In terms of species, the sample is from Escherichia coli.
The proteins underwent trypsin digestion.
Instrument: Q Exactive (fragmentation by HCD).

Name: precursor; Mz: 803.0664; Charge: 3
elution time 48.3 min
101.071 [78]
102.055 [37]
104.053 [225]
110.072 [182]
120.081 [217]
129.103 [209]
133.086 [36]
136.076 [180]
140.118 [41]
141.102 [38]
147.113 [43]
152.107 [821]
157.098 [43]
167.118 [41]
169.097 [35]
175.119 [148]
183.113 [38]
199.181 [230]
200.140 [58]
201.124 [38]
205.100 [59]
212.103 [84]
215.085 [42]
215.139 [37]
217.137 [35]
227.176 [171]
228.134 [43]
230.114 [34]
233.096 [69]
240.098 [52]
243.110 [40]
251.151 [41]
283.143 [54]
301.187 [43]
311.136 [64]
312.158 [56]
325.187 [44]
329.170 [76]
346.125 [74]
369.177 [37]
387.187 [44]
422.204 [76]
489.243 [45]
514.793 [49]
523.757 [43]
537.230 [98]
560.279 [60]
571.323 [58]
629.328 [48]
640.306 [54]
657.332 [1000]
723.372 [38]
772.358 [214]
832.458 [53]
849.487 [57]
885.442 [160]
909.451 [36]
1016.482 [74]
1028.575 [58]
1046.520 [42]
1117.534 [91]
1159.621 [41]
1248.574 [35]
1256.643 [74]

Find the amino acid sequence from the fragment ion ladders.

A precursor at m/z 803.0664 with charge 3+ means a neutral mass of 2406.177 Da.

Take water plus a proton (19.018) as the start and read the y series from the C-terminus:
y1 175.119: +156.101 = R
y? 489.243: +314.124 = tentatively Q + W, order unknown
y? 560.279: +71.036 = A
y? 657.332: +97.053 = P
y? 772.358: +115.026 = D
y? 885.442: +113.084 = L/I
y? 1016.482: +131.040 = M
y? 1117.534: +101.052 = T
y? 1248.574: +131.040 = M
Step from the final y ion to the whole peptide (MH+): 1158.61 = a stretch of undetermined residues

b series read N-terminus first; origin at a proton (1.007):
b2 227.176: +226.169 = a mass that would fit L/I + L/I
b? 832.458: +605.282 = a stretch of undetermined residues
b? 1028.575: +196.117 = tentatively P + V, order unknown
b? 1159.621: +131.046 = M

Result: <226.169><605.282><196.117>MMTMLDPA<314.124>R, incomplete where a mass is shown. I and L are not distinguished.

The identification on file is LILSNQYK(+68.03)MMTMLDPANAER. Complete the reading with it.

226.169 = LI (calculated 226.168)
605.282 = LSNQY (calculated 605.281)
196.117 = K(+68.03) (calculated 196.121)
314.124 = NAE (calculated 314.123)
Peptide mass: 2406.175 Da (calculated).

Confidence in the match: high
Matched peaks: 175.119 = y1, 489.243 = y4, 560.279 = y5, 657.332 = y6, 329.170 = y6(2+), 772.358 = y7, 885.442 = y8, 1016.482 = y9, 1117.534 = y10, 1248.574 = y11, 227.176 = b2, 832.458 = b7, 1028.575 = b8, 514.793 = b8(2+), 1159.621 = b9, 640.306 = y6-NH3, 199.181 = a2, 141.102 = int. PA-CO, 169.097 = int. PA, 183.113 = int. LS-H2O, 201.124 = int. LS, 205.100 = int. MT-CO, 215.085 = int. MT-H2O, 233.096 = int. MT, 243.110 = int. NQ, 283.143 = int. PAN, 101.071 = Imm-Q, 102.055 = Imm-E, 104.053 = Imm-M, 136.076 = Imm-Y